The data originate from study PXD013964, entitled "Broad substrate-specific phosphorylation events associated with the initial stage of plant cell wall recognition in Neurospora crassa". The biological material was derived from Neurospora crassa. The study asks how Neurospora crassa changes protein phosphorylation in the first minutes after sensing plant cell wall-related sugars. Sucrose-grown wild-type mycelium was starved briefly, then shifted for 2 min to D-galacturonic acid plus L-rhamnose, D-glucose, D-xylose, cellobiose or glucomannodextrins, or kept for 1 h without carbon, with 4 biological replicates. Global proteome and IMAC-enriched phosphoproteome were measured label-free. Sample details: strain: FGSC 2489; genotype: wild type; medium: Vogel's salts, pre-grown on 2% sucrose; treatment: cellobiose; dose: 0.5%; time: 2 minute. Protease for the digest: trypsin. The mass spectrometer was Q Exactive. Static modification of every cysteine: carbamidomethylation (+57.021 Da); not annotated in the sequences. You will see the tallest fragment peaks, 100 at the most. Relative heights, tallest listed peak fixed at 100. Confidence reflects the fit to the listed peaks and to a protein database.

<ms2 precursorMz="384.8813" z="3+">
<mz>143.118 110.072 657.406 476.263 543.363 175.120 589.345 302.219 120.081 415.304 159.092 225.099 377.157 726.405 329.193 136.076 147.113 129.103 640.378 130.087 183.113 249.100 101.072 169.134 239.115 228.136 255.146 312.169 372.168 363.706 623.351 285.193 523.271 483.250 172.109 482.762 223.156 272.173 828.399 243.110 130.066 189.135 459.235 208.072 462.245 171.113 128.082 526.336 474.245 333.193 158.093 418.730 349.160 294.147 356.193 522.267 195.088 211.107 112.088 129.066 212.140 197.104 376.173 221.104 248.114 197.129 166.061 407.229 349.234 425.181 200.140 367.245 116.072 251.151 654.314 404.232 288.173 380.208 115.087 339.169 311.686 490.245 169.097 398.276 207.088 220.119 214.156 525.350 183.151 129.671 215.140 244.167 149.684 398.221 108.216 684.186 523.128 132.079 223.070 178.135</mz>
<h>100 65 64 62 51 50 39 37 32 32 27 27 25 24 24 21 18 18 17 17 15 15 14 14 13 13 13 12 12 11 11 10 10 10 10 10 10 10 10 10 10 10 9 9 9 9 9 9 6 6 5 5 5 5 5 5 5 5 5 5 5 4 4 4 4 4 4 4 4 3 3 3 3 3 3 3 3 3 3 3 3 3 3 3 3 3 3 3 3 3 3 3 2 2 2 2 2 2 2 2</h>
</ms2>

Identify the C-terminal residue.
That is arginine (R).

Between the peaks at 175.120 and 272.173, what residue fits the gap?
Gap: 97.053 | Match: proline (P) | Residue mass: 97.053

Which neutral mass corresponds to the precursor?
M = (m/z − 1.00728) × 3 = 1151.622 Da.

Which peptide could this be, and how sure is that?
GLQQHIFGPR
Conf.: 0.99

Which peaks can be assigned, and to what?
175.12: y1+ +R, 272.17: y2+ +P, 329.19: y3+ +G, 476.26: y4+ +F, 589.35: y5+ +I, 726.41: y6+ +H, 363.71: y6++, 171.11: b2+ +GL, 158.09: y1-NH3+, 255.15: y2-NH3+, 312.17: y3-NH3+, 459.24: y4-NH3+, 483.25: y8-NH3++, 143.12: a2+, 398.22: internal HIF, 101.07: imm Q, 110.07: imm H, 112.09: imm R-NH3, 120.08: imm F

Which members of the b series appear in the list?
b2.